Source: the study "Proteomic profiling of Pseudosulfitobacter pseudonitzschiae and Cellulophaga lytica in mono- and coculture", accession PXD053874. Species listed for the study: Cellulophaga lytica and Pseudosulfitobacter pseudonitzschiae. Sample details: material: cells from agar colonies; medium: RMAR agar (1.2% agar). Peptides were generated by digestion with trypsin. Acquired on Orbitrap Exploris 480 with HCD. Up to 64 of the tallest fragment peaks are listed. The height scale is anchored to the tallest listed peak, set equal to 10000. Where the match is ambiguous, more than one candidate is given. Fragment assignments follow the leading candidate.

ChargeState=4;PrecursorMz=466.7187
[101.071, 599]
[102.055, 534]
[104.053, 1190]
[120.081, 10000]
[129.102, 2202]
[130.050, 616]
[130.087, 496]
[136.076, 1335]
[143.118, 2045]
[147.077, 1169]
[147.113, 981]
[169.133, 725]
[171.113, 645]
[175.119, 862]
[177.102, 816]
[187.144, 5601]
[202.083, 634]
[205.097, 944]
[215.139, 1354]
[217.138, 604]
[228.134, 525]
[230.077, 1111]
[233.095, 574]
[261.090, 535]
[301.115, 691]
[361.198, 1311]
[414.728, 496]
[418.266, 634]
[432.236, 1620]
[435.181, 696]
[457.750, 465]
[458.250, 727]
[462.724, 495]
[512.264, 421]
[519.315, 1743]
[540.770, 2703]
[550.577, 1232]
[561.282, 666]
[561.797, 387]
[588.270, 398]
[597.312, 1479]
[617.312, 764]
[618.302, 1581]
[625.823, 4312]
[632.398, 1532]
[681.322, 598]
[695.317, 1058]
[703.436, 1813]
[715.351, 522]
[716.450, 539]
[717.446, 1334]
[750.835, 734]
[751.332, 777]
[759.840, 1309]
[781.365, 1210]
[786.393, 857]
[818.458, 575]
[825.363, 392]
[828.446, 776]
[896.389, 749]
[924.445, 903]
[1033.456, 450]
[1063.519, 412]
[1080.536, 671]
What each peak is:
y1 +R	175.119
y2 +W	361.198
y3 +A	432.236
y4 +E	561.282
y5 +G	618.302
y6 +Y	781.365
y7 +D	896.389
y8 +H	1033.456
y11^2+ +NKN	695.317
y12^2+ +E	759.840
y13^2+ +M	825.363
y13^3+	550.577
y14^3+ +L	588.270
b2 +TL	215.139
y12-H2O^2+	750.835
y12-NH3^2+	751.332
a2	187.144
Imm-E	102.055
Imm-M	104.053
Imm-Y	136.076
Best match: TLMENKNHDYGEAWR
Chance of being right: 0.99
Mods: none
Chemical formula: C80H118N24O26S
Calculated mass: 1862.8370 Da
Error: +4.7 ppm
Matched intensity: 32%
Bond coverage: 12 of 14
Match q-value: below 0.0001
Residues the ladder does not order: N5-N7